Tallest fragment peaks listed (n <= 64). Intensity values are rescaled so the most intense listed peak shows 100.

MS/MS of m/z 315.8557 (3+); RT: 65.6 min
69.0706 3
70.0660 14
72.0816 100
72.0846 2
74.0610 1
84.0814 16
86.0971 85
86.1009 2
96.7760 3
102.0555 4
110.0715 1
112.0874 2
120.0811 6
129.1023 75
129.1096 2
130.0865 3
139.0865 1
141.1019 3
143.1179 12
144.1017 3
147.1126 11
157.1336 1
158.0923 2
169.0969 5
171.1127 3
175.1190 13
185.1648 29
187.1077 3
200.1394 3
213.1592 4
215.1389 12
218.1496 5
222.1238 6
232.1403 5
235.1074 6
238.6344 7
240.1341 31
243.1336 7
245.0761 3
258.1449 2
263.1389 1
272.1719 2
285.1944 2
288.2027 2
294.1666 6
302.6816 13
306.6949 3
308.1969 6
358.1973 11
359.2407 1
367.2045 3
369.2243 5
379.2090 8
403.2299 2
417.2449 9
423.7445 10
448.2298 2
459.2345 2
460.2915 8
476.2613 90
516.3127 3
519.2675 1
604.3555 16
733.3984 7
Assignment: VIEKPFGR
Certainty: almost certain, 99%
Elemental formula: C44H72N12O11 | Error: +1.0 ppm | Matched intensity: 71% | Bond coverage: 7 of 7 | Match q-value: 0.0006 | Residues whose order the peaks leave open: none
Fragment ions: 72.0816: V immonium; 476.2613: y4; 86.0971: L/I immonium; 240.1341: EK-H2O internal; 185.1648: a2; 84.0814: K-NH3 immonium; 604.3555: y5; 70.0660: P immonium; 175.1190: y1; 302.6816: y5 2+; 215.1389: IE-CO internal; 358.1973: y6-H2O 2+; 423.7445: y7 2+; 379.2090: y3; 238.6344: y4 2+; 243.1336: IE internal; 733.3984: y6; 120.0811: F immonium; 294.1666: y5-NH3 2+; 232.1403: y2; 213.1592: b2; 102.0555: E immonium; 367.2045: y6 2+; 158.0923: y1-NH3; 258.1449: EK internal; 459.2345: y4-NH3; 112.0874: R-NH3 immonium

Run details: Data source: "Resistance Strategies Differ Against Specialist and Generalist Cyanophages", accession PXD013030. Conditions of this sample: organism: Synechococcus; treatment: cyanophage infection. Proteins were digested with trypsin. Fragmentation by HCD; spectra measured on Q Exactive.